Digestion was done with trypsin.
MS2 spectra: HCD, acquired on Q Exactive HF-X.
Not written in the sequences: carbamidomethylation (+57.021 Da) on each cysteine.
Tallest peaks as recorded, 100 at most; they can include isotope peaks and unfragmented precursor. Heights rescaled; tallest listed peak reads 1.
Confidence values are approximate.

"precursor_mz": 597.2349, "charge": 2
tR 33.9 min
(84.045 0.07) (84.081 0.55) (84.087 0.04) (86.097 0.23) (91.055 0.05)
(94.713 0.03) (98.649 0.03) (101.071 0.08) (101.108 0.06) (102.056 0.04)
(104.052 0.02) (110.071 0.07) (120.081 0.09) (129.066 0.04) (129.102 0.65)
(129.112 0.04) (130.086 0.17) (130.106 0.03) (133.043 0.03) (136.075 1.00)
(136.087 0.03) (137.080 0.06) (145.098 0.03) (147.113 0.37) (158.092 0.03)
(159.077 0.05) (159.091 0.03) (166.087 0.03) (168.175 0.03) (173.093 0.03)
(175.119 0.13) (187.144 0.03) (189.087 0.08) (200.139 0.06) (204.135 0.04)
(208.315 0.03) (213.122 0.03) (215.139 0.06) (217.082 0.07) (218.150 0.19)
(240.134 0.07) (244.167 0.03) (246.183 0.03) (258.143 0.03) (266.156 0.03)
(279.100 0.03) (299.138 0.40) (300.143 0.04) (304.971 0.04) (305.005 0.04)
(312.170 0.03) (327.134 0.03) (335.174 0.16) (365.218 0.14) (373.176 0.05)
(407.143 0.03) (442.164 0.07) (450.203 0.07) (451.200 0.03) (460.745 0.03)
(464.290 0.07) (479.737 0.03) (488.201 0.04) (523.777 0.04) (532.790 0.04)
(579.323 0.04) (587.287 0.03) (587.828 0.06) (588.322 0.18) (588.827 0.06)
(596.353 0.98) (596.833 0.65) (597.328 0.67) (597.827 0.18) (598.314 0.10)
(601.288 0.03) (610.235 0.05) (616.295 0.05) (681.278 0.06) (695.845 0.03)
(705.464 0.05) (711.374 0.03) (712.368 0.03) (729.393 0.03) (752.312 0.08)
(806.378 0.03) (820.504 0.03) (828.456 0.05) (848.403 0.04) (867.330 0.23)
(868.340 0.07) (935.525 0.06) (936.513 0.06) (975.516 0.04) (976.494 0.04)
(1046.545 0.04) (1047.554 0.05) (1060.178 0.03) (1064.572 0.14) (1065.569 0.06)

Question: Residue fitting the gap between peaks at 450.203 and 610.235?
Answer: Difference 160.032, in line with cysteine (C) with carbamidomethylation (residue mass 160.031).

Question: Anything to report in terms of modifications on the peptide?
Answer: Yes, the peptide has deamidation on N7.

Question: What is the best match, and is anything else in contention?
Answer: YYDAACN[+0.9840]GMK, near certain

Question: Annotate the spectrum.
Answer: 147.113 y1; 335.174 y3; 450.203 y4; 610.235 y5; 681.278 y6; 752.312 y7; 867.330 y8; 327.134 b2; 442.164 b3; 129.102 y1-H2O; 130.086 y1-NH3; 299.138 a2; 84.081 imm. K-NH3; 101.108 imm. K; 104.052 imm. M; 133.043 imm. C(cam); 136.075 imm. Y; 130.106 y1-H2O isotope; 137.080 imm. Y isotope; 300.143 a2 isotope; 868.340 y8 isotope